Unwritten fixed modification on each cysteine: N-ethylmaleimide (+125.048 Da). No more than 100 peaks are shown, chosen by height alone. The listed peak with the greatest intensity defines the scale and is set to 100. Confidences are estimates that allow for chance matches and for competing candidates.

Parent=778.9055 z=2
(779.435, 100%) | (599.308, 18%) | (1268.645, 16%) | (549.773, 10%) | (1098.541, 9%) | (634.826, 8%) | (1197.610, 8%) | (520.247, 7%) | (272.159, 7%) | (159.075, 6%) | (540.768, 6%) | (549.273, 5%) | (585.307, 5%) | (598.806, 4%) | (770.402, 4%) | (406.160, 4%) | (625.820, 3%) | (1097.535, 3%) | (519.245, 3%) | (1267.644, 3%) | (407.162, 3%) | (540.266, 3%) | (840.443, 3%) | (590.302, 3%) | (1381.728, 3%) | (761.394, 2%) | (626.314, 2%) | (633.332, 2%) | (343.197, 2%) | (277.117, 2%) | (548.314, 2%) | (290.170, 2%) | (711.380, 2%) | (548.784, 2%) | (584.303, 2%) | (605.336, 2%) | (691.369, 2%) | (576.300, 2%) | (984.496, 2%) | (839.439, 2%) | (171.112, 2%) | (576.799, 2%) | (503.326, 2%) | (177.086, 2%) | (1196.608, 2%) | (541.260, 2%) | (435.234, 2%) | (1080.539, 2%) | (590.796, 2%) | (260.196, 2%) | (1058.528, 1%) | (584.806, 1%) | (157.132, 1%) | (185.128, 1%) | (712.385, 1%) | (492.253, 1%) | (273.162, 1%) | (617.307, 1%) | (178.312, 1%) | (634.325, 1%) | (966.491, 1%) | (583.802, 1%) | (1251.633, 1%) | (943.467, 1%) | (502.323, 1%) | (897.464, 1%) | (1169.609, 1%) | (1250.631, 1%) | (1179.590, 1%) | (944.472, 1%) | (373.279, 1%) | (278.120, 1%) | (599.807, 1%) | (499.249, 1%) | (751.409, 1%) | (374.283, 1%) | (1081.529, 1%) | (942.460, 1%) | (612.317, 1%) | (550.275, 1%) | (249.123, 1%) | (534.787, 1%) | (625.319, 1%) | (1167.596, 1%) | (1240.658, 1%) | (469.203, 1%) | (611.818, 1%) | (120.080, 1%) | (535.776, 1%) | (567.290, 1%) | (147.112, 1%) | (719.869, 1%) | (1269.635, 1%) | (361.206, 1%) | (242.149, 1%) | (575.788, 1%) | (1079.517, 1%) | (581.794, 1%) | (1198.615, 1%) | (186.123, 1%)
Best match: TPVHLYQGSNVALGT (confidence 99%)
Precursor error: -1.9 ppm
Share of listed intensity explained: 22%
Bonds covered: 9 of 14
Termini: one end was not made by the enzyme
Order not shown by the fragments: T1-H4, G8-S9, G14-T15
Peak labels: 159.075 -> y_2-H2O | 171.112 -> a_2 | 177.086 -> y_2 | 242.149 -> internal ALG | 272.159 -> y_3-H2O | 273.162 -> y_3-H2O isotope | 290.170 -> y_3 | 343.197 -> y_4-H2O | 361.206 -> y_4 | 435.234 -> b_4 | 492.253 -> b_9++ | 540.266 -> b_10-H2O++ | 540.768 -> b_10-NH3++ | 548.314 -> b_5 | 549.273 -> b_10++ | 590.302 -> b_11-NH3++ | 598.806 -> b_11++ | 625.319 -> b_12-H2O++ | 625.820 -> b_12-NH3++ | 634.325 -> b_12++ | 711.380 -> b_6 | 712.385 -> b_6 isotope | 719.869 -> y_14-NH3++ | 770.402 -> precursor-NH3++ | 839.439 -> b_7 | 1079.517 -> b_10-H2O | 1097.535 -> b_10 | 1179.590 -> b_11-NH3 | 1196.608 -> b_11 | 1250.631 -> b_12-NH3 | 1251.633 -> b_12-NH3 isotope | 1267.644 -> b_12

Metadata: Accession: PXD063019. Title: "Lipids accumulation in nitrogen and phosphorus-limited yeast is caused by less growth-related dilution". Species in the dataset: Yarrowia lipolytica and Rhodotorula toruloides. Sample conditions: strain: IFO0880; material: cells; method: label-free data-dependent acquisition, Orbitrap Fusion Lumos. The proteins were cleaved with trypsin. Peptides were fragmented with HCD.